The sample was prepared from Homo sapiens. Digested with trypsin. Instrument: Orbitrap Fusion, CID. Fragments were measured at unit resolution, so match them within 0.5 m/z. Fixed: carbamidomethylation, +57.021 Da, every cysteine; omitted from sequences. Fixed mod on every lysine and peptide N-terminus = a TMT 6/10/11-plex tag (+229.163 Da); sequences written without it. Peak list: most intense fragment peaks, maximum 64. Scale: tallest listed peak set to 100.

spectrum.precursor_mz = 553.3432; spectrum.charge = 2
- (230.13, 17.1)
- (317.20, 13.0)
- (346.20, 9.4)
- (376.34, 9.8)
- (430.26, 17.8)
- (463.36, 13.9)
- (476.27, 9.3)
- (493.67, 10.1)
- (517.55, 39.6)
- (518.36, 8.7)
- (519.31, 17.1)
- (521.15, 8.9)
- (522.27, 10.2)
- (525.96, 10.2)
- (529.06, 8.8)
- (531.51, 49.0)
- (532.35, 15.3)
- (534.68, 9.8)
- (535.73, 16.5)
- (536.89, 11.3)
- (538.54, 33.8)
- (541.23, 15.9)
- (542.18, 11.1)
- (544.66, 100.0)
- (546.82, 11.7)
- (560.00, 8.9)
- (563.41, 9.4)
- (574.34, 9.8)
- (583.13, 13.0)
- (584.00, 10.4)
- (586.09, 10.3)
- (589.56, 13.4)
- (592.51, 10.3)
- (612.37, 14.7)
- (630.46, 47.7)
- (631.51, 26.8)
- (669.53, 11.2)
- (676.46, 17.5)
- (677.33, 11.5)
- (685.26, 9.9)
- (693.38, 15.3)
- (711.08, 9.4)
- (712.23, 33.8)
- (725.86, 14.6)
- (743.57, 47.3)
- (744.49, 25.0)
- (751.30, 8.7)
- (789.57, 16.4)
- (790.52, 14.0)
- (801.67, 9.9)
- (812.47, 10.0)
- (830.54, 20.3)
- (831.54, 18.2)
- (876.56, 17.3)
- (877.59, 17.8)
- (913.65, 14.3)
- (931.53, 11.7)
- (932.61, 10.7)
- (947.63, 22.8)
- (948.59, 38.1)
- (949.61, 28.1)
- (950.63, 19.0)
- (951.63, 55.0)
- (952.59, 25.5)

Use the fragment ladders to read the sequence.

Neutral precursor mass: 1104.672 Da, from m/z 553.3432 at charge 2+.

y fragments, read from the C-terminus, starting with one water and one proton (19.018):
y(n) 476.27: +457.25 = an open gap
y(n) 589.56: +113.29 = L/I
y(n) 676.46: +86.90 = S
y(n) 789.57: +113.11 = L/I
From the final y ion to the whole peptide (MH+): 316.11 = S with the terminal +229.16

b-ion series, N-terminus onward, starting at 1.007 (a proton):
b1 317.20: +316.19 = S with the terminal +229.16
b2 430.26: +113.06 = L/I
b3 517.55: +87.29 = S
b4 630.46: +112.91 = L/I
b5 743.57: +113.11 = L/I
b6 830.54: +86.97 = S
b7 931.53: +100.99 = T
Gap from the last b ion to MH+ - H2O: 156.14 = R

Match = SLSIISTR, mass (calc.) = 1104.671 Da. These steps cannot tell L from I.

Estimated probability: 99%
Peaks accounted for:
317.20,b(1)
346.20,y(3)-NH3
430.26,b(2)
476.27,y(4)
517.55,b(3)
518.36,b(3) iso1
544.66,parent-H2O++
589.56,y(5)
630.46,b(4)
676.46,y(6)
743.57,b(5)
744.49,b(5) iso1
789.57,y(7)
830.54,b(6)
913.65,b(7)-H2O
931.53,b(7)